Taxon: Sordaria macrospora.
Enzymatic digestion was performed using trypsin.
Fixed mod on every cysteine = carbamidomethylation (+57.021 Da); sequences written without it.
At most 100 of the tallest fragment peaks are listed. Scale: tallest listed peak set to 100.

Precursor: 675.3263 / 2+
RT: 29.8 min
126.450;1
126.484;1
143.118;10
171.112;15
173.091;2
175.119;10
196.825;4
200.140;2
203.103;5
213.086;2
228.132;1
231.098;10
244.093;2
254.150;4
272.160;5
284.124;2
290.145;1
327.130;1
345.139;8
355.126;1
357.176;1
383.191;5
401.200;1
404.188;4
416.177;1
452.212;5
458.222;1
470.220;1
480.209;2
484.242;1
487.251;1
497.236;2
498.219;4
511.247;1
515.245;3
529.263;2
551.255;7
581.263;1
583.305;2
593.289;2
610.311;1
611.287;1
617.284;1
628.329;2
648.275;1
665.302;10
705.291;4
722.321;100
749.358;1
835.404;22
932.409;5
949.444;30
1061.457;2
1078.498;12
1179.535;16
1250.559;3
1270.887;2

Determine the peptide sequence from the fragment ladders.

The 2+ precursor at m/z 675.3263 corresponds to a neutral mass of 1348.638 Da.

Reading from the C-terminal end, the y series starts at water plus a proton (19.018):
y1 175.119: +156.101 = R
y2 290.145: +115.026 = D
y3 404.188: +114.043 = N
y4 551.255: +147.067 = F
y5 665.302: +114.047 = N
y6 722.321: +57.019 = G
y7 835.404: +113.083 = L/I
y8 949.444: +114.040 = N
y9 1078.498: +129.054 = E
y10 1179.535: +101.037 = T
Spacing between the final y ion and MH+: 170.11 = possibly A + V, or G + L/I

For the b series, read from the N-terminus and start from a proton (1.007):
b2 171.112: +170.105 = possibly A + V, or G + L/I
b3 272.160: +101.048 = T
b4 401.200: +129.040 = E
b5 515.245: +114.045 = N
b6 628.329: +113.084 = L/I

Partial sequence: [gap 170.105]TENLGNFNDR. Read L as L or I.

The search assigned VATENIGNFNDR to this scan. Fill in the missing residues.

VA accounts for the 170.105 gap (calc. 170.106).
Its calculated mass is 1348.637 Da, and the precursor gives 1348.638.

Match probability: 0.99
Fragment matches: a2 (143.12); b2 (171.11); internal AT (173.09); y1 (175.12); internal NI-CO (200.14); internal TE-CO (203.10); internal TE-H2O (213.09); internal NI (228.13); internal TE (231.10); internal EN (244.09); b3-H2O (254.15); b3 (272.16); y2 (290.15); internal TEN-H2O (327.13); internal TEN (345.14); internal ENI (357.18); b4-H2O (383.19); b4 (401.20); y3 (404.19); internal ATEN (416.18); internal TENI (458.22); a5 (487.25); b5-H2O (497.24); b5-NH3 (498.22); b5 (515.25); y4 (551.26); y10-H2O++ (581.26); y11-NH3++ (617.28); b6 (628.33); y5-NH3 (648.28); y5 (665.30); y6-NH3 (705.29); y6 (722.32); y7 (835.40); y8 (949.44); y9-NH3 (1061.46); y9 (1078.50); y10 (1179.54)